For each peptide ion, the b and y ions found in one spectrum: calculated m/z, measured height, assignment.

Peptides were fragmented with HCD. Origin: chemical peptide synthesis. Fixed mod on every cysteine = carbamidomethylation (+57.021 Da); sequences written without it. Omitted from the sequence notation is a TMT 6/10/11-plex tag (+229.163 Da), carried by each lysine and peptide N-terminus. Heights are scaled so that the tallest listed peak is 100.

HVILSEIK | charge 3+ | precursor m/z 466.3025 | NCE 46
> [184.118,5] (b(1)++)
> [233.652,3] (b(2)++)
> [367.229,100] (b(1)+)
> [376.276,43] (y(1)+)
> [466.298,67] (b(2)+)
> [489.360,20] (y(2)+)
> [579.382,15] (b(3)+)
> [618.402,5] (y(3)+)
> [692.466,2] (b(4)+)
> [705.434,8] (y(4)+)

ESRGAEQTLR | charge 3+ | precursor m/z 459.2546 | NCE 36
> [175.119,100] (y(1)+)
> [288.203,11] (y(2)+)
> [301.677,12] (b(3)++)
> [359.213,21] (b(1)+)
> [365.706,5] (b(5)++)
> [389.251,16] (y(3)+)
> [430.227,31] (b(6)++)
> [446.245,5] (b(2)+)
> [494.256,39] (b(7)++)
> [509.275,45] (y(9)++)
> [517.309,28] (y(4)+)
> [544.780,41] (b(8)++)
> [601.322,19] (b(9)++)
> [646.352,19] (y(5)+)
> [717.389,7] (y(6)+)
> [774.410,23] (y(7)+)

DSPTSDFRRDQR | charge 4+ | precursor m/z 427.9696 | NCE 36
> [175.119,10] (y(1)+)
> [293.163,100] (y(6)+++)
> [303.178,46] (y(2)+)
> [331.506,2] (y(7)+++)
> [345.197,25] (b(1)+)
> [360.516,2] (y(8)+++)
> [418.204,3] (y(3)+)
> [426.550,6] (y(10)+++)
> [431.225,12] (b(9)+++)
> [432.229,77] (b(2)+)
> [439.241,9] (y(6)++)
> [455.560,8] (y(11)+++)
> [469.567,10] (b(10)+++)
> [496.755,3] (y(7)++)
> [512.253,2] (b(11)+++)
> [540.271,8] (y(8)++)
> [590.794,4] (y(9)++)
> [630.330,5] (b(4)+)
> [639.321,3] (y(10)++)
> [682.837,2] (y(11)++)
> [717.362,2] (b(5)+)
> [832.389,15] (b(6)+)

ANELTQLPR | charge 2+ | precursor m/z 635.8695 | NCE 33
> [175.119,43] (y(1)+)
> [272.172,55] (y(2)+)
> [301.207,51] (b(1)+)
> [385.256,19] (y(3)+)
> [415.250,16] (b(2)+)
> [513.314,13] (y(4)+)
> [544.293,83] (b(3)+)
> [614.362,61] (y(5)+)
> [657.377,44] (b(4)+)
> [727.446,44] (y(6)+)
> [758.425,36] (b(5)+)
> [856.489,18] (y(7)+)
> [886.483,100] (b(6)+)
> [970.532,52] (y(8)+)
> [999.567,90] (b(7)+)

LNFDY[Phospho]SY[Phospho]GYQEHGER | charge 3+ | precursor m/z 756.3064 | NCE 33
> [175.119,55] (y(1)+)
> [181.095,5] (y(3)++)
> [249.625,28] (y(4)++)
> [304.162,10] (y(2)+)
> [314.146,6] (y(5)++)
> [343.254,23] (b(1)+)
> [361.183,73] (y(3)+)
> [378.175,11] (y(6)++)
> [457.297,33] (b(2)+)
> [459.707,23] (y(7)++)
> [488.218,47] (y(8)++)
> [498.242,59] (y(4)+)
> [604.366,21] (b(3)+)
> [609.732,19] (y(9)++)
> [627.284,62] (y(5)+)
> [653.248,25] (y(10)++)
> [719.393,100] (b(4)+)
> [755.343,60] (y(6)+)
> [774.763,19] (y(11)++)
> [918.406,20] (y(7)+)
> [953.868,7] (b(12)++)
> [962.422,52] (b(5)+)
> [975.428,60] (y(8)+)
> [1049.454,27] (b(6)+)
> [1218.458,10] (y(9)+)
> [1292.484,12] (b(7)+)
> [1305.490,5] (y(10)+)
> [1349.505,29] (b(8)+)
> [1512.569,11] (b(9)+)

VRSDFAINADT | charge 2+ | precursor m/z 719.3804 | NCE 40
> [120.066,17] (y(1)+)
> [235.092,12] (y(2)+)
> [329.239,11] (b(1)+)
> [417.737,47] (b(5)++)
> [453.256,100] (b(6)++)
> [485.340,6] (b(2)+)
> [509.798,44] (b(7)++)
> [566.819,83] (b(8)++)
> [572.372,3] (b(3)+)
> [602.338,9] (b(9)++)
> [659.851,19] (b(10)++)
> [687.399,45] (b(4)+)
> [834.467,28] (b(5)+)
> [905.504,56] (b(6)+)
> [1018.588,17] (b(7)+)
> [1132.631,9] (b(8)+)

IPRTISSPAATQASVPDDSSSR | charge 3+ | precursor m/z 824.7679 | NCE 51
> [175.119,53] (y(1)+)
> [262.151,14] (y(2)+)
> [298.708,14] (b(3)++)
> [343.254,87] (b(1)+)
> [349.183,9] (y(3)+)
> [349.232,7] (b(4)++)
> [382.164,1] (y(7)++)
> [405.774,2] (b(5)++)
> [436.215,100] (y(4)+)
> [449.290,7] (b(6)++)
> [492.806,14] (b(7)++)
> [541.332,14] (b(8)++)
> [551.242,44] (y(5)+)
> [576.851,31] (b(9)++)
> [596.408,2] (b(3)+)
> [612.369,11] (b(10)++)
> [662.893,3] (b(11)++)
> [666.269,10] (y(6)+)
> [697.456,2] (b(4)+)
> [763.322,19] (y(7)+)
> [862.390,3] (y(8)+)
> [897.572,2] (b(6)+)
> [949.422,4] (y(9)+)
> [984.604,4] (b(7)+)
> [1020.459,2] (y(10)+)
> [1081.657,1] (b(8)+)
> [1152.694,3] (b(9)+)

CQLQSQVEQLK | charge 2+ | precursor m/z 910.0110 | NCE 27
> [376.276,100] (y(1)+)
> [390.201,47] (b(1)+)
> [489.360,39] (y(2)+)
> [518.259,44] (b(2)+)
> [617.418,46] (y(3)+)
> [631.344,44] (b(3)+)
> [715.414,1] (y(10)++)
> [746.461,31] (y(4)+)
> [759.402,45] (b(4)+)
> [845.529,21] (y(5)+)
> [846.434,12] (b(5)+)
> [973.588,10] (y(6)+)
> [974.493,18] (b(6)+)
> [1060.620,25] (y(7)+)
> [1073.561,17] (b(7)+)
> [1188.679,14] (y(8)+)
> [1202.604,15] (b(8)+)
> [1301.763,8] (y(9)+)
> [1330.662,10] (b(9)+)
> [1429.821,5] (y(10)+)
> [1443.746,8] (b(10)+)